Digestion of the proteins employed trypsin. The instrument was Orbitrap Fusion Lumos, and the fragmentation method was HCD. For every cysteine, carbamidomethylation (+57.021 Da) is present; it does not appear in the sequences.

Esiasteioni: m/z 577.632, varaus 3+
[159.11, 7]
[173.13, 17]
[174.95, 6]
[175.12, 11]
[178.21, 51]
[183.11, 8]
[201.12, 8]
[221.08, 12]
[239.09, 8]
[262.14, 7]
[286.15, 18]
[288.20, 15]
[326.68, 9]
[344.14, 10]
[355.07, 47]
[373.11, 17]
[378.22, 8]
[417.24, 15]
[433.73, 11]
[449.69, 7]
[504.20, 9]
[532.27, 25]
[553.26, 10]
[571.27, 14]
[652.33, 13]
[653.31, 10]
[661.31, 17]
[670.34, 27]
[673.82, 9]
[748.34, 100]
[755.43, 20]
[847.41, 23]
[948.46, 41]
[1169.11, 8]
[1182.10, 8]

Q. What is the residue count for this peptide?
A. The peptide is 15 residues long.

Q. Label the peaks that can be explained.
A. y1 (175.12), y2 (288.20), y3 (417.24), y4 (532.27), y5 (661.31), y6 (748.34), y7 (847.41), y8 (948.46), b5 (571.27), b6 (670.34), b5-H2O (553.26), b6-H2O (652.33), b6-NH3 (653.31), int. TV-CO (173.13), int. TV-H2O (183.11), int. TV (201.12), int. IDD (344.14)

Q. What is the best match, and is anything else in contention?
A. QVIDDVITVSEDEIR [almost certain]

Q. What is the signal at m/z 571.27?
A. The annotation at m/z 571.27 is b5, which stands for the first 5 residues (QVIDD), charge 1+.

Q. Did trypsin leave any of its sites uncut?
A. Zero missed sites.

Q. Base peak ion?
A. The peak at m/z 748.34 is y6: the last 6 residues (SEDEIR), charge 1+.

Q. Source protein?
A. threonine ammonia-lyase (MSMEI_3453, I7G9W1), residues 267 to 281 (not unique: other genes encoding it, 1).